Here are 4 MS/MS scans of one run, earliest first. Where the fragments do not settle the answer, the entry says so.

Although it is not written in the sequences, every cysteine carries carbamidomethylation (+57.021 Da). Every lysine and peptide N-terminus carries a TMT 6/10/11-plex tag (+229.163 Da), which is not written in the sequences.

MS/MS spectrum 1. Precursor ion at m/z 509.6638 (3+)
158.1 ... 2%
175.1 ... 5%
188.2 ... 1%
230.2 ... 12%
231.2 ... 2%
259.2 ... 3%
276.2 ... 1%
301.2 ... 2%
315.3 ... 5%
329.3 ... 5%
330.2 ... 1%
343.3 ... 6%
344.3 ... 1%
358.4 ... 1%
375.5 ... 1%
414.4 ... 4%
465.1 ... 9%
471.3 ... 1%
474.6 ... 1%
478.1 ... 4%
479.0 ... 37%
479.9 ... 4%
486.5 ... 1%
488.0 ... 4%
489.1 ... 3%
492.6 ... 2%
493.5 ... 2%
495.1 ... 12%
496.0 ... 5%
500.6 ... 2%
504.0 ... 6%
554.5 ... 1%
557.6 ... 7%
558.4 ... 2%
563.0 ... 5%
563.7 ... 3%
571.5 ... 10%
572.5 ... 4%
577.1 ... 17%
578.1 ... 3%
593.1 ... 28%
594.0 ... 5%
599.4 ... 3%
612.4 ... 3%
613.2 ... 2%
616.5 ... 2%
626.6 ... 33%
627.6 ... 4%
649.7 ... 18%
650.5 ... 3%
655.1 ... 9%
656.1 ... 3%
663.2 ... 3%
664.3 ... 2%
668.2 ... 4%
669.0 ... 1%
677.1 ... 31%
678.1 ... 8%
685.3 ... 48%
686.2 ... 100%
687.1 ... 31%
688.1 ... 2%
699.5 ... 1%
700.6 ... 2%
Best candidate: IAGQKPVVTR
Conf.: secure, 99%
Modifications: only the fixed ones
Chemical formula: C63[13C]8H125N17[15N]2O17
Matched peaks: b5²⁺ at 479.0, b8²⁺ at 626.6, b9²⁺ at 677.1, y9²⁺ at 593.1, b7²⁺ at 577.1, y5 at 571.5, y6²⁺ at 465.1, y8²⁺ at 557.6, b1 at 343.3, y1 at 175.1, a1 at 315.3, b2 at 414.4, y5 M+1 at 572.5, b4 at 599.4, y2-NH3 at 259.2

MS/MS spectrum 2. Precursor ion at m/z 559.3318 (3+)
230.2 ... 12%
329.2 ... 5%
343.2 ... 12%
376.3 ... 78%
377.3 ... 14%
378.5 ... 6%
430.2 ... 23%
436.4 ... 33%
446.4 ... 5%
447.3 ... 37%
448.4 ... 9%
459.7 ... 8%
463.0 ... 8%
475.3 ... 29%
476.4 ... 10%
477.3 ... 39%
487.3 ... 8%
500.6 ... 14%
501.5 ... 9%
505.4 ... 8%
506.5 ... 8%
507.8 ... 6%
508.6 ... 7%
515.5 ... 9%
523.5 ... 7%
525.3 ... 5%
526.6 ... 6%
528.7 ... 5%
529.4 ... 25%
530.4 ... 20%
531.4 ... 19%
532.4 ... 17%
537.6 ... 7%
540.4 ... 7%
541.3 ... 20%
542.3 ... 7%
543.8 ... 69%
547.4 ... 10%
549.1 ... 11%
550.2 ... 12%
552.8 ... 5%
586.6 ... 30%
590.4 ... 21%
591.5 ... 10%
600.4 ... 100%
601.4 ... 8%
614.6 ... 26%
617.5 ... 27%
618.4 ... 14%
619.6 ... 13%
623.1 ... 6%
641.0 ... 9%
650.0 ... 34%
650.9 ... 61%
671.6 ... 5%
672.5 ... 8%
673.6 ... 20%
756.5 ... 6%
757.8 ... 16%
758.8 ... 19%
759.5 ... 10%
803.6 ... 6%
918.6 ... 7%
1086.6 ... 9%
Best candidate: INGIDCLAITK
Conf.: probable, 90%
Modifications: only the fixed ones
Chemical formula: C68[13C]8H132N16[15N]2O21S
Matched peaks: b9²⁺ at 600.4, y1 at 376.3, b8²⁺ at 543.8, b10²⁺ at 650.9, y2 at 477.3, y3 at 590.4, y1 M+1 at 377.3, b1 at 343.2, y3 M+1 at 591.5, b8 at 1086.6, b7²⁺ at 508.6, y7²⁺ at 525.3

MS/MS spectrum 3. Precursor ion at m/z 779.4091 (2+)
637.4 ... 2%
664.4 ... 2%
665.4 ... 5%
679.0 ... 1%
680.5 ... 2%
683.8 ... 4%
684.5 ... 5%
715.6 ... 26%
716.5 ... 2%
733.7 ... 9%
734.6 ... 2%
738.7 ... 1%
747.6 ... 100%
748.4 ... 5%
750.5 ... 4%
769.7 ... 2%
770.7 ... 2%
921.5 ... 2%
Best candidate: QGM[Oxidation]FVLPFM[Oxidation]AR
Conf.: uncertain, 60%
Matched peaks: y6 at 750.5

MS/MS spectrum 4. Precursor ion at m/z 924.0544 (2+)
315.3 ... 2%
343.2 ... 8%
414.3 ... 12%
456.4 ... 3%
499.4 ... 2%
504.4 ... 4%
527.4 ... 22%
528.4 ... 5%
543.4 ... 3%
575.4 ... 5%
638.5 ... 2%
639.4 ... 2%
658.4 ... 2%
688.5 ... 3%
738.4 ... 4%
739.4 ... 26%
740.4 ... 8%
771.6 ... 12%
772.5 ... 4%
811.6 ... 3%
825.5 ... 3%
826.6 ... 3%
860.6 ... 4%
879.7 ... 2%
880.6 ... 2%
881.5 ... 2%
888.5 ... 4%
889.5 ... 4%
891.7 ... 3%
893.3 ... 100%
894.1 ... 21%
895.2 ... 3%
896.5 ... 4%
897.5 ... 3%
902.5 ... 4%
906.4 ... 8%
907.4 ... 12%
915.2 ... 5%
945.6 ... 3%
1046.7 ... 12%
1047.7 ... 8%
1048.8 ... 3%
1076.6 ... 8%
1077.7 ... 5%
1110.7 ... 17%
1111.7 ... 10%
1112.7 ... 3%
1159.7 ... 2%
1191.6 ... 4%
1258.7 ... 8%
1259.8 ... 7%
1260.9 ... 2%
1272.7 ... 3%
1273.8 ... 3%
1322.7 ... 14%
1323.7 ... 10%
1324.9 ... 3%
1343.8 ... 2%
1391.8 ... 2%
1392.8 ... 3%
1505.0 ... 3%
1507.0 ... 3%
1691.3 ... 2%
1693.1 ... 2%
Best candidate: LISLDMGSLIAGAK
Conf.: secure, 99%
Modifications: only the fixed ones
Chemical formula: C77[13C]8H149N17[15N]2O23S
Matched peaks: b8 at 1046.7, b5 at 771.6, b8 M+1 at 1047.7, y9 at 1076.6, b1 at 343.2, y9 M+1 at 1077.7, y4 at 575.4, p-H2O²⁺ at 915.2, y3 at 504.4, y7 at 888.5, b6 at 902.5, b5 M+1 at 772.5, y10 at 1191.6, y5 at 688.5, b10 at 1272.7, b3 at 543.4, b2 at 456.4, y8 at 945.6, y13 at 1505.0, b10 M+1 at 1273.8, b11 at 1343.8, y12 at 1391.8, b9 at 1159.7, a1 at 315.3, b4-H2O at 638.5

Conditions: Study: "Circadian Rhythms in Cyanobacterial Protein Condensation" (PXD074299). The sample material stems from Synechococcus elongatus PCC 7942 = FACHB-805. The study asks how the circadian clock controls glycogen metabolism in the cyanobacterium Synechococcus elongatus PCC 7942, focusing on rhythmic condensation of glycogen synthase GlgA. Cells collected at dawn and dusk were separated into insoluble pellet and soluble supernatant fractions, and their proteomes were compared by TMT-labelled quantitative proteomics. Pellet and supernatant proteins chloroform-methanol extracted, trypsin digested, TMT labelled and fractionated; nano C18 Reprosil column, 180 min ACN gradient, Orbitrap Fusion Lumos DDA top20 HCD. Enzyme used for proteolysis: trypsin. Peptides were fragmented with CID and the spectra were recorded on Orbitrap Fusion Lumos. Fragment m/z values are accurate only to about 0.5.